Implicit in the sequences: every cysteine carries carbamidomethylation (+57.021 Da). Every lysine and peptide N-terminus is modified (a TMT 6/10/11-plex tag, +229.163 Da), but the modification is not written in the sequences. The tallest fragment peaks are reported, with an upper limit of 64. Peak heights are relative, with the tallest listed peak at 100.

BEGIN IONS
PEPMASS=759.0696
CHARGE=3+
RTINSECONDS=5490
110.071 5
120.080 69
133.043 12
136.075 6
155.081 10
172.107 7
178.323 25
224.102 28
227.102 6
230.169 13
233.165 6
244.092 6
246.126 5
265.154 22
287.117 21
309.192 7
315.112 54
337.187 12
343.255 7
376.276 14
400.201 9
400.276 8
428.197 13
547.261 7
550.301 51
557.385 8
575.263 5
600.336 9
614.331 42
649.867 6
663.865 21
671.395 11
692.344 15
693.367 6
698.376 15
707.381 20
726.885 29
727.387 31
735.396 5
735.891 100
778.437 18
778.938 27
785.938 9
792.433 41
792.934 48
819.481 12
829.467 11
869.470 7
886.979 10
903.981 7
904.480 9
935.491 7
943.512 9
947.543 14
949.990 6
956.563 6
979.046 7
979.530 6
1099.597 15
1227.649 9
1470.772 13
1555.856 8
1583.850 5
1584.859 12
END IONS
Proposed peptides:
#1 GLRDEALDQVSGIPGCIFV: firm
Mods: only the fixed ones | Formula: C97[13C]4H164N25[15N]O31S | Source protein: MYG1 exonuclease (MYG1, Q9HB07) | Observed mass: 2274.187 Da | Peptide ends: one end was not made by the enzyme | Order taken from the database: G1-L2, R3-D8, P14-G15, C16-I17, F18-V19
Ion assignments: immonium F at 120.08, immonium C(cam) at 133.04, internal-PG at 155.08, whole tag at 230.17, internal-DQ at 244.09, y2 at 265.15, internal-PGC at 315.11, b2 at 400.28, internal-IPGC at 428.20, b8 2+ at 550.30, internal-PGCIF at 575.26, b9 2+ at 614.33, b10 2+ at 663.87, y6 at 692.34, b11-H2O 2+ at 698.38, b11 2+ at 707.38, b12-H2O 2+ at 726.89, b12-H2O 2+ isotope at 727.39, b12 2+ at 735.89, b13 2+ at 792.43, b13 2+ isotope at 792.93, b15 2+ at 869.47, b8 at 1099.60, b9 at 1227.65, b12 at 1470.77, a13 at 1555.86, b13 at 1583.85

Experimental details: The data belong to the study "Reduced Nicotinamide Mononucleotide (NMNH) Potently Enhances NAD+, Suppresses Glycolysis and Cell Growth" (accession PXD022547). Species sampled: Homo sapiens. Sample conditions: material: cultured cells. Digestion: trypsin. Data were collected with HCD fragmentation on Orbitrap Fusion Lumos.